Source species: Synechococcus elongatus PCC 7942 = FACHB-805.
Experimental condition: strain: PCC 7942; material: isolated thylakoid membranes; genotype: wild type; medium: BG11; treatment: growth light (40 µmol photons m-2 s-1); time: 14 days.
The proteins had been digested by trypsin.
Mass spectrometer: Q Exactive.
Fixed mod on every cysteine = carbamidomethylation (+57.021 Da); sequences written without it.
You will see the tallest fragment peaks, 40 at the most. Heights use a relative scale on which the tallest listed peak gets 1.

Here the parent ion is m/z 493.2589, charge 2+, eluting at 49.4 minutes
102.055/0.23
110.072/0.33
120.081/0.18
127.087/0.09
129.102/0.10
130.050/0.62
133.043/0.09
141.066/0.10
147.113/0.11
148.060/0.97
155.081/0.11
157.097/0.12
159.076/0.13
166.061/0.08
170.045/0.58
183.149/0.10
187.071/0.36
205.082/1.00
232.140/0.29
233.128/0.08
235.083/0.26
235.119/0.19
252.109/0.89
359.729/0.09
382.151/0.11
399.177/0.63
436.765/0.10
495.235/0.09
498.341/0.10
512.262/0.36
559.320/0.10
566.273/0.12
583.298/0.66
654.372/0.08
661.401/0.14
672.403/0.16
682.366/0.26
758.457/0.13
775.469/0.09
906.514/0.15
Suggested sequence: NHFLAVVGE 99%
PTMs: none
Elemental formula: C45H68N12O13
Calculated monoisotopic mass: 984.5029 Da
Matched intensity: 71%
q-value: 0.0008
Residues the ladder does not order: N1-H2
Identified fragments:
| m/z | ion |
|---|---|
| 102.055 | immonium E |
| 110.072 | immonium H |
| 120.081 | immonium F |
| 129.102 | int. VG-28 |
| 130.050 | y1-18 |
| 148.060 | y1 |
| 157.097 | int. VG |
| 187.071 | y2-18 |
| 205.082 | y2 |
| 235.083 | b2-17 |
| 252.109 | b2 |
| 382.151 | b3-17 |
| 399.177 | b3 |
| 495.235 | b4-17 |
| 512.262 | b4 |
| 566.273 | b5-17 |
| 583.298 | b5 |
| 654.372 | a6 |
| 682.366 | b6 |